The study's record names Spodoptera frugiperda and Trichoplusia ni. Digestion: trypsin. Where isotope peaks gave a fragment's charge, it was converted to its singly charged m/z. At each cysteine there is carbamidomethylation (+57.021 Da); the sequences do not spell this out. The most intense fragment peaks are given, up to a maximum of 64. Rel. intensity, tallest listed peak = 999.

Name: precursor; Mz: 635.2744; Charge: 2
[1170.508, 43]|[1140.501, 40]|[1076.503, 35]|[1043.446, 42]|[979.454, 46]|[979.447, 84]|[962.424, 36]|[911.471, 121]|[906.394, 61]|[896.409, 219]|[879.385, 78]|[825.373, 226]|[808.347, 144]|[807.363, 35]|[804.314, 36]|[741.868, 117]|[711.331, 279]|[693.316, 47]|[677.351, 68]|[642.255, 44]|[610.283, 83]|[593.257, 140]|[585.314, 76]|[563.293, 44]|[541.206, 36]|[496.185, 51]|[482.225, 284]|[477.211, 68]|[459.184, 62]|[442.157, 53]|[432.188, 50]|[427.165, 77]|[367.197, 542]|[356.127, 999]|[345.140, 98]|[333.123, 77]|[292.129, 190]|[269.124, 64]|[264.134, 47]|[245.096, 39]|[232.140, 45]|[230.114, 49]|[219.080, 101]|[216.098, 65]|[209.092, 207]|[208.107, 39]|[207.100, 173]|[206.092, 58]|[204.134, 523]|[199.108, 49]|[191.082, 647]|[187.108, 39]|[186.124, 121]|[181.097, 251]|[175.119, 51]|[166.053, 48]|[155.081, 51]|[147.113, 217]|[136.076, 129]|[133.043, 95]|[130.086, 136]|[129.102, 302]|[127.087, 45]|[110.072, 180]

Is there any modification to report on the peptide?
Yes, oxidation on M3.

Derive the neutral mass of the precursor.
Using (m/z − 1.00728) × 2, the mass is 1268.534 Da.

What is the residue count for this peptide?
The peptide is 11 residues long.

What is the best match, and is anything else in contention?
EPM(+15.99)ANTQDYGK
Certainty: secure, 99%

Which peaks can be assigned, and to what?
147.113 (y1), 204.134 (y2), 367.197 (y3), 482.225 (y4), 610.283 (y5), 711.331 (y6), 825.373 (y7), 896.409 (y8), 1043.446 (y9), 1140.501 (y10), 129.102 (y1-H2O), 130.086 (y1-NH3), 186.124 (y2-H2O), 187.108 (y2-NH3), 593.257 (y5-NH3), 693.316 (y6-H2O), 807.363 (y7-H2O), 808.347 (y7-NH3), 879.385 (y8-NH3), 979.447 (y9-CH4SO), 1076.503 (y10-CH4SO), 209.092 (b2-H2O), 356.127 (b3-H2O), 427.165 (b4-H2O), 541.206 (b5-H2O), 642.255 (b6-H2O), 199.108 (a2), 216.098 (int. NT), 219.080 (int. M(+15.99)A), 230.114 (int. TQ), 245.096 (int. PM(+15.99)), 333.123 (int. M(+15.99)AN), 345.140 (int. TQD), 459.184 (int. NTQD), 136.076 (immonium Y)